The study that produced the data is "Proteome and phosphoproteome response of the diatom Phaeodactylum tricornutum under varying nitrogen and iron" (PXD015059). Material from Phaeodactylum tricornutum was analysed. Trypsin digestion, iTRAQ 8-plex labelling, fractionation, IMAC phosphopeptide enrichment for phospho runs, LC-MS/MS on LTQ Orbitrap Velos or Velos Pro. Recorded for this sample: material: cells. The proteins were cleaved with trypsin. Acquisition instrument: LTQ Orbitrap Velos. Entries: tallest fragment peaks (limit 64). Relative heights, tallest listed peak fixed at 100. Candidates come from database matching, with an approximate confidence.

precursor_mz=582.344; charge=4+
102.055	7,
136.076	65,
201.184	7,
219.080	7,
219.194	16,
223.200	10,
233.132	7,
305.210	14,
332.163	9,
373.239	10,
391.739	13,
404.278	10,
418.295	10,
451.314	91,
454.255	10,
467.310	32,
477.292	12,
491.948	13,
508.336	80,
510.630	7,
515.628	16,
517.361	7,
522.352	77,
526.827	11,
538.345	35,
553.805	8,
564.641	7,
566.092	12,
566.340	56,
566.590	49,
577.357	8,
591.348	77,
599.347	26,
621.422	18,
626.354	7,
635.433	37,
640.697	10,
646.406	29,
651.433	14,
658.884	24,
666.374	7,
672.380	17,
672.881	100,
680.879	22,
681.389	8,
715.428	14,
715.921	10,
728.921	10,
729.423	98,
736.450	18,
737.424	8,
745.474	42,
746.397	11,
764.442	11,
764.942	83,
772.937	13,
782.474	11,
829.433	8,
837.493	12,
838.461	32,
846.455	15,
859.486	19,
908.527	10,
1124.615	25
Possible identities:
1) (+304.21)-K(+304.21)SEVEYLAM(+31.99)LAK(+304.21): 90%
Elemental formula: C83[13C]21H176N23[15N]3O30S
Calculated monoisotopic mass: 2325.3382 Da
Protein match: Ribosomal protein eL8/eL30/eS12/Gadd45 domain-containing protein (PTTT1_LOCUS45542, A0A8J9X7X1)
Organism: Phaeodactylum tricornutum
Neutral mass: 2325.347 Da
Peaks accounted for:
102.055,E immonium
136.076,Y immonium
305.210,cleaved tag
451.314,y1
477.292,b3^2
522.352,y2
526.827,b4^2
591.348,b5^2
635.433,y3
672.881,b6^2
729.423,b7^2
764.942,b8^2
846.455,b9^2